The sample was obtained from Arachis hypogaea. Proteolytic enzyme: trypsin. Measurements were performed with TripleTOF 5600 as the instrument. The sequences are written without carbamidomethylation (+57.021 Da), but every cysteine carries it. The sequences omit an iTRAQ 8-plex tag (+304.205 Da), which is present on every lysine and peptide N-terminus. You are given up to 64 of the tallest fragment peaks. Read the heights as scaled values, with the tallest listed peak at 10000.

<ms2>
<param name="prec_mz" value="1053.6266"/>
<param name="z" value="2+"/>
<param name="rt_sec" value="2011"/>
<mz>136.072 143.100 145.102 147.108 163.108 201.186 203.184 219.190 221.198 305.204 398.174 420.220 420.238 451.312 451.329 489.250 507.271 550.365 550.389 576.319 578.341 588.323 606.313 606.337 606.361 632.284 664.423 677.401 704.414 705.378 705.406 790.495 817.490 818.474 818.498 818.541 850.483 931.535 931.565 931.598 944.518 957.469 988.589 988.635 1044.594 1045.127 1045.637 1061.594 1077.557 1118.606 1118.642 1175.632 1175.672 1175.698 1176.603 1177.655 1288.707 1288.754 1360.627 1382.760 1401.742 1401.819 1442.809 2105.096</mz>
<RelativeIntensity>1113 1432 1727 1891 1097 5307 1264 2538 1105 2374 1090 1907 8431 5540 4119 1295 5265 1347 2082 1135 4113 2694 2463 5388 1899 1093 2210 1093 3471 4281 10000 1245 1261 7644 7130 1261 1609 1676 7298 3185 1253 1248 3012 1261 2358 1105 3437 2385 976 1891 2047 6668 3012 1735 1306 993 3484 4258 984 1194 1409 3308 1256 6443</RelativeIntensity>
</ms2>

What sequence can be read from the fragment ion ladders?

The neutral mass calculated from the precursor m/z 1053.6266 and charge 2+ is 2105.239 Da.

The y-ion series, read from the C-terminus, with a start of 19.018 (water plus a proton):
y1 451.312: +432.294 = K(+304.21)
y2 550.389: +99.077 = V
y3 664.423: +114.034 = N
y ion 1061.594: +397.171 = a gap, not read here
y ion 1175.632: +114.038 = a gap consistent with N, or G + G
y ion 1401.819: +226.187 = a gap consistent with L/I + L/I
Whole peptide (MH+) minus the last y ion: 704.43 = a gap, not read here

We read the b series from the N-terminus, starting from a proton (1.007):
b1 420.238: +419.231 = D with the terminal +304.21
b2 507.271: +87.033 = S
b3 606.337: +99.066 = V
b4 705.406: +99.069 = V
b5 818.498: +113.092 = L/I
b6 931.565: +113.067 = L/I
b7 988.589: +57.024 = G

Joining the ladders at b 988.589 and y 1061.594: 57.07 = G

So far the sequence reads DSVVLLGG[gap 397.171]NVK, with masses in place of the unread parts. L stands for leucine or isoleucine, which have the same mass.

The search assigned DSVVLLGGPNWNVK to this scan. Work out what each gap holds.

397.171 Da is PNW, whose residues add up to 397.175.
Total: 2105.209 Da calculated, 2105.239 Da from the precursor.

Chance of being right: 0.99
Explained peaks:
451.312 → y1 +K
550.389 → y2 +V
664.423 → y3 +N
1061.594 → y6 +PNW
1118.642 → y7 +G
1175.632 → y8 +G
588.323 → y8^2
1288.754 → y9 +L
1401.819 → y10 +L
420.238 → b1 +D
507.271 → b2 +S
606.337 → b3 +V
705.406 → b4 +V
818.498 → b5 +L
931.565 → b6 +L
988.589 → b7 +G
1045.637 → b8 +G
1442.809 → b11 +PNW
578.341 → a3
790.495 → a5
1044.594 → parent-H2O^2